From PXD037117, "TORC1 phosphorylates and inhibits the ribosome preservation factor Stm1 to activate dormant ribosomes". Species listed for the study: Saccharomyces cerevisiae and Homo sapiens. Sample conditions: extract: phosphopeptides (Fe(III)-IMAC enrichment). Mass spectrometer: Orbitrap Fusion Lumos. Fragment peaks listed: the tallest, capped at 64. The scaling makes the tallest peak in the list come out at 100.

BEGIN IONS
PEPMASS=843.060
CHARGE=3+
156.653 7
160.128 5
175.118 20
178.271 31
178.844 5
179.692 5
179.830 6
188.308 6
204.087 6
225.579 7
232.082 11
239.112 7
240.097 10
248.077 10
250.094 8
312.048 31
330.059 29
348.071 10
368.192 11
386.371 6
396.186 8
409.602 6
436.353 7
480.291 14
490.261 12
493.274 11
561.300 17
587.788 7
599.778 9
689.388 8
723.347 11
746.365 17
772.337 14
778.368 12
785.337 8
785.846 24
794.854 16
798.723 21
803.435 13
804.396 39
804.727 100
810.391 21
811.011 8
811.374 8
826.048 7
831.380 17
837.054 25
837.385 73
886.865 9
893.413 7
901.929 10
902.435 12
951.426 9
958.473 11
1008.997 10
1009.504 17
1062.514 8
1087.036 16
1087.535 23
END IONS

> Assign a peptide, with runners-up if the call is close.
QQGVTIKNDTEDDS(+79.97)INKASIDR
Match confidence: 95%

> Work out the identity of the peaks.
{"175.118": "y1", "239.112": "b2-H2O", "240.097": "b2-NH3", "396.186": "b4-NH3", "490.261": "y4", "493.274": "y9-H3PO4 2+", "561.300": "y5", "599.778": "y10 2+", "689.388": "y6", "723.347": "y13-H3PO4 2+", "772.337": "y13 2+", "803.435": "y7", "810.391": "precursor-H3PO4 3+", "837.054": "precursor-H2O 3+", "837.385": "precursor-NH3 3+", "886.865": "y15 2+", "901.929": "y16-H3PO4 2+", "902.435": "y16-H3PO4 2+ isotope", "958.473": "y17-H3PO4 2+", "1008.997": "y18-H3PO4 2+", "1009.504": "y18-H3PO4 2+ isotope", "1087.036": "y20-H3PO4 2+", "1087.535": "y20-H3PO4 2+ isotope"}

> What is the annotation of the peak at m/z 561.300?
For m/z 561.300, the assignment is y5: the last 5 residues (ASIDR), charge 1+.

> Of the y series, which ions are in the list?
y1, y4, y5, y6, y7, y10, y13 and y15.